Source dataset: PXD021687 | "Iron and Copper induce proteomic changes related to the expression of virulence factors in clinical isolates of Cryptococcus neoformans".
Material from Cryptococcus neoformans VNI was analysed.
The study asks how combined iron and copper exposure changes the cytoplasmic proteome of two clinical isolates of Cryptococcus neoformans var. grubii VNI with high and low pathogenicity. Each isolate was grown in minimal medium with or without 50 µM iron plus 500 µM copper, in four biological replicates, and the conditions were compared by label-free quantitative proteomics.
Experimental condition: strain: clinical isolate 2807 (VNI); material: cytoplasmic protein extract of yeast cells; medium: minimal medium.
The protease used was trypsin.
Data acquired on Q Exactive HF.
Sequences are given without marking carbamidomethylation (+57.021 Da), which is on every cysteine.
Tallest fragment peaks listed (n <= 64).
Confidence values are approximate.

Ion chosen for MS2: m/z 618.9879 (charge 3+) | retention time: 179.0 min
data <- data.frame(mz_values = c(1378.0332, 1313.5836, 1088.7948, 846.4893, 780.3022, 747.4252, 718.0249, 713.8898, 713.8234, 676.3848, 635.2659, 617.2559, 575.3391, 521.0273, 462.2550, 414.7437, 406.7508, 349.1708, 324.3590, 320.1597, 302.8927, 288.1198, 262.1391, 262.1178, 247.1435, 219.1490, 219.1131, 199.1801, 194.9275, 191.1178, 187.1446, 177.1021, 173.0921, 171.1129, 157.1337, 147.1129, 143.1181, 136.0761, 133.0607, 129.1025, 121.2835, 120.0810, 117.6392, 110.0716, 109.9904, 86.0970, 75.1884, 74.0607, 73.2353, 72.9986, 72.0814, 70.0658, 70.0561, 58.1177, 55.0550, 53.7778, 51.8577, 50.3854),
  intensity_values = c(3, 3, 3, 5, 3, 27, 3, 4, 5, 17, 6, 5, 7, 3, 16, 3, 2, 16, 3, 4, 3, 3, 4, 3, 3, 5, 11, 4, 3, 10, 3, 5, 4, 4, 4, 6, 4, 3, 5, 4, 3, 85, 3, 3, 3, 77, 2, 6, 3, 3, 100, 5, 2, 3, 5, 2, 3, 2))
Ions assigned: imm V (72.0814); y1^2+ (74.0607); imm L/I (86.0970); imm F (120.0810); y1-H2O (129.1025); IG-CO internal (143.1181); y1 (147.1129); IG internal (171.1129); AT internal (173.0921); a2 (191.1178); b2 (219.1131); FV-CO internal (219.1490); FV internal (247.1435); GGF internal (262.1178); y2 (262.1391); TAD internal (288.1198); b3 (320.1597); y3 (349.1708); y8-H2O^2+ (414.7437); y4 (462.2550); y5 (575.3391); b6-H2O (617.2559); b6 (635.2659); y6 (676.3848); y7 (747.4252); y8 (846.4893)
Top hit: FATADEIGGFVATLLSDK (confidence 99%)
Mods: none
Molecular formula: C84H131N19O28
Calculated mass: 1853.9411 Da
Precursor mass error: +0.4 ppm
Share of listed intensity explained: 81%
Cleavages seen: 11 of 17
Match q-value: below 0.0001
Residues whose order the peaks leave open: F1-A2, A4-E6, I7-F10